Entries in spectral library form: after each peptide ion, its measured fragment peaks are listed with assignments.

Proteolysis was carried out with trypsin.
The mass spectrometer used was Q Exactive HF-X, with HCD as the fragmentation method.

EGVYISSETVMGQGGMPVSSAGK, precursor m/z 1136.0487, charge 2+
{129.104, 6} "y1-H2O"
{136.078, 23} "immonium Y"
{182.084, 4}
{187.074, 9} "b2"
{204.137, 17} "y2"
{240.137, 6}
{249.162, 7}
{258.149, 5} "a3"
{268.132, 5} "b3-H2O"
{275.175, 15} "y3"
{286.144, 35} "b3"
{300.924, 8}
{309.185, 4}
{320.166, 7} "int GVY"
{342.206, 5}
{354.207, 7}
{362.209, 17} "y4"
{403.203, 10}
{421.215, 13}
{431.198, 16} "b4-H2O"
{433.247, 4} "int GVYI"
{449.237, 41} "y5"
{463.227, 5}
{516.286, 6}
{517.277, 6}
{518.234, 6}
{534.301, 17} "a5"
{544.288, 15} "b5-H2O"
{562.299, 15} "b5"
{613.301, 5}
{627.351, 4} "y7-H2O"
{631.318, 14} "b6-H2O"
{645.366, 100} "y7"
{649.321, 6} "b6"
{669.347, 5}
{776.409, 10} "y8"
{777.399, 12}
{818.455, 7}
{818.940, 6}
{833.430, 12} "y9"
{847.385, 6}
{865.402, 5} "b8"
{872.432, 5}
{890.452, 50} "y10"
{930.431, 6}
{948.445, 15} "b9-H2O"
{966.449, 5} "b9"
{1001.477, 6} "y11-NH3"
{1010.001, 5}
{1018.510, 9} "y11"
{1029.504, 11}
{1047.506, 15} "b10-H2O"
{1065.503, 6}
{1075.535, 65} "y12"
{1124.604, 8}
{1125.586, 4}
{1206.577, 61} "y13"
{1305.653, 19} "y14"
{1406.697, 20} "y15"
{1461.729, 5}
{1535.748, 7} "y16"
{1622.778, 12} "y17"
{1709.805, 29} "y18"
{1822.883, 7} "y19"
Certainty: 99%

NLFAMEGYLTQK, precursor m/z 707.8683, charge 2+
{120.083, 23} "immonium F"
{129.104, 11} "y1-H2O"
{136.078, 4} "immonium Y"
{141.068, 5}
{143.120, 9}
{147.115, 10} "y1"
{153.104, 5}
{155.120, 5}
{169.063, 6}
{169.136, 10}
{171.115, 14}
{181.100, 5}
{183.115, 7}
{186.090, 10}
{197.131, 7}
{199.183, 43}
{200.142, 53} "a2"
{215.142, 6}
{219.115, 4}
{227.179, 14}
{228.138, 24} "b2"
{243.137, 6}
{245.099, 26}
{258.148, 8} "y2-NH3"
{276.159, 9}
{284.201, 16}
{300.160, 13}
{358.183, 15} "b3-NH3"
{375.208, 20} "b3"
{376.224, 12} "y3"
{387.192, 5}
{405.203, 5}
{413.246, 7}
{471.270, 4}
{489.310, 6} "y4"
{518.291, 5}
{563.795, 4}
{583.845, 23}
{603.333, 39}
{615.845, 100}
{621.311, 4}
{631.375, 6}
{713.402, 4}
{731.433, 7}
{742.854, 19}
{760.418, 12}
{799.399, 14}
{832.482, 10}
{838.440, 9} "y7"
{863.922, 8}
{873.505, 19}
{948.974, 14}
{955.517, 6}
{963.528, 8}
{969.483, 13} "y8"
{986.590, 24}
{1040.522, 17} "y9"
{1126.591, 5}
{1133.623, 5}
{1166.689, 7}
{1187.592, 16} "y10"
{1230.682, 8}
{1241.614, 4}
{1356.651, 6}
Certainty: 99%